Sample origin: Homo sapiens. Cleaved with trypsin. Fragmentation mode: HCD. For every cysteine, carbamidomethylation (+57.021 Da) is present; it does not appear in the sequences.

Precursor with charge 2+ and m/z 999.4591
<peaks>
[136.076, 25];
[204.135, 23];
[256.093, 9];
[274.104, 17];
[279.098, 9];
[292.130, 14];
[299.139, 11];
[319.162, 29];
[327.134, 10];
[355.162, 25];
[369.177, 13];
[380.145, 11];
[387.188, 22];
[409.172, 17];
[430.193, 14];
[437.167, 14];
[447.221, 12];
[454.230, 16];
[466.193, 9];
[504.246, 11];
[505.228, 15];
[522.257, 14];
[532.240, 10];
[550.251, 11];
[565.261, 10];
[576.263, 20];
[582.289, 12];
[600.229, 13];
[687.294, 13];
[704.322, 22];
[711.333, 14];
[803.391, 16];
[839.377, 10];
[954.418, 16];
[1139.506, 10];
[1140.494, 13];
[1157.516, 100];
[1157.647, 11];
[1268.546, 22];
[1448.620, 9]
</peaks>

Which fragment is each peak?
| m/z | ion |
|---|---|
| 319.162 | y3 |
| 136.076 | Y immonium |
| 355.162 | int. QPE |
| 204.135 | y2 |
| 387.188 | b4 |
| 704.322 | y6 |
| 576.263 | y5 |
| 274.104 | int. GTD |
| 803.391 | y7 |
| 454.230 | int. PEQV |
| 522.257 | a5 |
| 711.333 | int. PEQVQE |
| 430.193 | y4-NH3 |
| 437.167 | int. GTDY |
| 687.294 | y6-NH3 |
| 369.177 | b4-H2O |
| 447.221 | y4 |
| 582.289 | int. PEQVQ |
| 380.145 | int. TDY |
| 550.251 | b5 |
| 532.240 | b5-H2O |
| 256.093 | int. GTD-H2O |

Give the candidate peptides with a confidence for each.
IGTDYYQPEQVQEQN(+0.98)GK
Confidence in the match: near certain

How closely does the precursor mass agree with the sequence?
The theoretical m/z is 999.4580, which gives an error of +1.1 ppm.